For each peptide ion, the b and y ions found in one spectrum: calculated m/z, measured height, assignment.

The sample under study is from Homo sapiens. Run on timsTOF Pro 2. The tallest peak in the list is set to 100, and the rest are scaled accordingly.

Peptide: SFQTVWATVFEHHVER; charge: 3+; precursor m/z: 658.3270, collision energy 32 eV
{363.166, 35} b3,
{403.230, 55} y3,
{464.214, 42} b4,
{477.233, 35} y7 2+,
{526.767, 60} y8 2+,
{540.289, 64} y4,
{577.291, 100} y9 2+,
{612.810, 74} y10 2+,
{677.348, 62} y5,
{705.849, 42} y11 2+,
{749.362, 25} b6,
{755.383, 58} y12 2+,
{805.907, 58} y13 2+,
{806.390, 99} y6,
{820.399, 29} b7,
{869.937, 34} y14 2+,
{953.459, 33} y7,
{1052.527, 46} y8,
{1153.575, 20} y9,
{1224.612, 25} y10

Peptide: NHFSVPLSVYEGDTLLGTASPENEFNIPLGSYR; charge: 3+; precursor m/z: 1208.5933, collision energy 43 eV
{425.214, 47} y3,
{482.236, 47} y4,
{486.210, 70} b4,
{585.278, 5} b5,
{682.331, 78} b6,
{692.373, 75} y6,
{768.378, 76} y13 2+,
{795.415, 35} b7,
{805.457, 7} y7,
{886.946, 37} b16 2+,
{897.936, 69} y16 2+,
{919.500, 57} y8,
{926.447, 60} y17 2+,
{981.515, 35} b9,
{982.989, 69} y18 2+,
{1001.499, 100} b19 2+,
{1039.531, 43} y19 2+,
{1045.016, 53} b20 2+,
{1240.601, 26} y23 2+,
{1273.621, 31} b11,
{1466.704, 54} b27 2+,
{1515.230, 53} b28 2+,
{1535.749, 35} y13,
{1622.781, 33} y14

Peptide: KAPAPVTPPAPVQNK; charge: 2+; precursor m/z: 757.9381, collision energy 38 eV
{368.229, 74} b4,
{488.283, 100} y4,
{850.478, 81} y8,
{930.541, 57} b10,
{1147.647, 45} y11,
{1315.737, 51} y13

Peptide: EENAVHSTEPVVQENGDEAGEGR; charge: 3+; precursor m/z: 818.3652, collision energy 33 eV
{232.140, 26} y2,
{361.183, 30} y3,
{452.691, 76} y9 2+,
{489.242, 56} y5,
{499.215, 100} b9 2+,
{543.241, 77} b5,
{547.741, 47} b10 2+,
{581.242, 73} y11 2+,
{597.275, 64} b11 2+,
{618.284, 50} y6,
{630.776, 68} y12 2+,
{646.810, 62} b12 2+,
{710.839, 73} b13 2+,
{728.837, 98} y14 2+,
{733.311, 19} y7,
{775.360, 43} b14 2+,
{790.333, 66} y8,
{860.892, 66} b16 2+,
{868.380, 56} b8,
{904.375, 87} y9,
{997.422, 50} b9,
{1018.446, 82} b19 2+,
{1033.418, 34} y10,
{1161.477, 35} y11,
{1193.543, 30} b11,
{1292.612, 28} b12,
{1420.670, 22} b13,
{1549.713, 14} b14

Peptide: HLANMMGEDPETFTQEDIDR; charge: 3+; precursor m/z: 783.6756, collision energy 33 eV
{403.230, 46} y3,
{436.230, 34} b4,
{438.707, 48} y7 2+,
{500.205, 90} b9 2+,
{512.241, 47} y8 2+,
{518.257, 31} y4,
{548.731, 51} b10 2+,
{567.271, 31} b5,
{613.252, 45} b11 2+,
{647.299, 40} y5,
{663.776, 42} b12 2+,
{675.812, 35} y11 2+,
{698.311, 40} b6,
{733.326, 28} y12 2+,
{755.333, 20} b7,
{775.358, 26} y6,
{826.358, 27} y14 2+,
{876.406, 19} y7,
{884.375, 24} b8,
{973.898, 25} b17 2+,
{999.402, 100} b9,
{1023.474, 21} y8,
{1124.522, 16} y9,
{1253.564, 17} y10,
{1326.545, 26} b12,
{1350.617, 31} y11